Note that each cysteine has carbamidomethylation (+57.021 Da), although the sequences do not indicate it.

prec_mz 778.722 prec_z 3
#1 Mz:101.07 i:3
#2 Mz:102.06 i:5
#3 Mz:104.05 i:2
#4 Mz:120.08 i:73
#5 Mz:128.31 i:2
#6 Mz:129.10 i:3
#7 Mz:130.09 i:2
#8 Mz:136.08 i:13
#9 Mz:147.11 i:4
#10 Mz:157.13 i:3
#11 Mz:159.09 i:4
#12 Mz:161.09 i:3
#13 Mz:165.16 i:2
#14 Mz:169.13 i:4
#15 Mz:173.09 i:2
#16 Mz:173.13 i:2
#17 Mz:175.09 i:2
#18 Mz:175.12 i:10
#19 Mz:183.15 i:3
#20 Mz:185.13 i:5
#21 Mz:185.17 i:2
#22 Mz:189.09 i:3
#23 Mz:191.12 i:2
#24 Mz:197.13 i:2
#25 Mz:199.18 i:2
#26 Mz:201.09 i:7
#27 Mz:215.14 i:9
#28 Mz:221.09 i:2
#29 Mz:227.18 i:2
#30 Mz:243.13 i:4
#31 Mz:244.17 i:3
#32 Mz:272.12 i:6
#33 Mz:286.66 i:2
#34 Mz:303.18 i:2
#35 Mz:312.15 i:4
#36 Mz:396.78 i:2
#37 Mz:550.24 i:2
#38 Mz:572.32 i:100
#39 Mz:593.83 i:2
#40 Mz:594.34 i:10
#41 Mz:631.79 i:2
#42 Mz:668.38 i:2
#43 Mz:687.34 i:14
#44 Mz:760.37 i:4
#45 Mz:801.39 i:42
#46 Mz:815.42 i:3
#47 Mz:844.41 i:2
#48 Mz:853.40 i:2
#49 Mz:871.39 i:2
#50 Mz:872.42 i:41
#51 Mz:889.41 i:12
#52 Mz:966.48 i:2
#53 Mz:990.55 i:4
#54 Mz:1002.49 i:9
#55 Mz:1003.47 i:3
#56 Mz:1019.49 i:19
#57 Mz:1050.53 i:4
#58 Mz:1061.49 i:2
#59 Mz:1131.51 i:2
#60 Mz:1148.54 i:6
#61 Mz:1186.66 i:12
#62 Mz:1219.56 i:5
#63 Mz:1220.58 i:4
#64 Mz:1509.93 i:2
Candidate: TSTVEELELLAEFANDPTAQR 0.99
Modified residues: none
Calculated monoisotopic mass: 2333.1387 Da
Backbone bonds with an ion: 13 of 20
From protein: DNA-direcetd RNA polymerase II, subunit 9, putative (Tb11.02.5180, Q384T7)
Location: 62-82
Organism: Trypanosoma brucei
Order not fixed by the main ion series: T1-S2, T3-L7, P17-A19
Peak identities: Imm-Q = 101.07; Imm-E = 102.06; Imm-F = 120.08; internal-LA-CO = 157.13; a2 = 161.09; internal-TA = 173.09; y1 = 175.12; internal-LA = 185.13; b2 = 189.09; internal-LL-CO = 199.18; internal-AE = 201.09; internal-EL-CO = 215.14; internal-LL = 227.18; internal-EL = 243.13; b3-H2O = 272.12; y5++ = 286.66; y2 = 303.18; y5 = 572.32; y6 = 687.34; b7 = 760.37; y7 = 801.39; b8-H2O = 871.39; y8 = 872.42; b8 = 889.41; b9 = 1002.49; y9 = 1019.49; y10-NH3 = 1131.51; y10 = 1148.54; y11 = 1219.56

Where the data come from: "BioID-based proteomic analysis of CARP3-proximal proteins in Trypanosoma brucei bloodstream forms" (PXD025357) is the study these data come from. The material is from Trypanosoma brucei. Sample conditions: material: cells; time: bloodstream form. The proteins were cleaved with trypsin. Spectra were acquired on Q Exactive. These are deconvoluted peaks, so an ion of higher charge, the precursor included, can appear at its 1+ m/z.